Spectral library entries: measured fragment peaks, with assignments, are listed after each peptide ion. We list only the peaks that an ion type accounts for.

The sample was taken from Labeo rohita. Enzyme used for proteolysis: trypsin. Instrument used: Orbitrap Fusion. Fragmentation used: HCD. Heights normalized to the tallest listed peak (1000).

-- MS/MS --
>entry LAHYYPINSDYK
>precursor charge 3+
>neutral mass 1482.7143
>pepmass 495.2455
#         Ion m/z   int       Ion
---------------------------------------
1         110.070   362       H immonium
2         129.101   551       y1-H2O
3         130.085   202       y1-NH3
4         136.074   1000      Y immonium
5         147.111   392       y1
6         310.174   436       y2
7         317.106   201       internal NSD
8         322.184   158       b3
9         620.314   165       a5
10        626.273   586       y5
11        648.312   558       b5
Estimated confidence: secure, 99%